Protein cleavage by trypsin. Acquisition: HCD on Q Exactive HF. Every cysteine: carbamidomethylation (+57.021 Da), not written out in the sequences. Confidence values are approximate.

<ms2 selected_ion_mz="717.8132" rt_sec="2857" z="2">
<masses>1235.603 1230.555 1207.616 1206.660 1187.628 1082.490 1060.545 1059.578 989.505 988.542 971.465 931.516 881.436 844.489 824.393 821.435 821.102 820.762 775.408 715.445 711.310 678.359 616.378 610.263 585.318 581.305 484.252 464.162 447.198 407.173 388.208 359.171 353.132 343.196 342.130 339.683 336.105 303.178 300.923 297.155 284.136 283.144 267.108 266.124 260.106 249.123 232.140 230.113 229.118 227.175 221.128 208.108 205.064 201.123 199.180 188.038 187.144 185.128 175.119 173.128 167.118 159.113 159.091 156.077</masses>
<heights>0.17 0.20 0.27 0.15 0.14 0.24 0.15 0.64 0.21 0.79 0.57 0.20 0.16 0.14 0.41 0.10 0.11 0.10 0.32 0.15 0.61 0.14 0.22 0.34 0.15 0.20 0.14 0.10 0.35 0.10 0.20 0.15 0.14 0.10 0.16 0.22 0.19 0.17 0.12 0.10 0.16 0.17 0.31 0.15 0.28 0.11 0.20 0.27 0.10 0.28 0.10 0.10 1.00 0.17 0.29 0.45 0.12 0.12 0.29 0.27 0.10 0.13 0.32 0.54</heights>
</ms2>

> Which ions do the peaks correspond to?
[(156.08, "y1"), (205.06, "b2"), (266.12, "y2-H2O"), (267.11, "y2-NH3"), (284.14, "y2"), (336.11, "b3"), (407.17, "internal MQF"), (447.20, "y3"), (464.16, "b4"), (610.26, "y4"), (711.31, "y5"), (824.39, "y6"), (971.47, "y7"), (1082.49, "y8-NH3"), (1230.56, "y9")]

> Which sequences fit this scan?
GM[Oxidation]MQFLTYYQH
Confidence in the match: almost certain, 99%

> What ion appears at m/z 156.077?
The annotation at m/z 156.077 is y1, which stands for the last residue (H), charge 1+.

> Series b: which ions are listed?
b2, b3 and b4.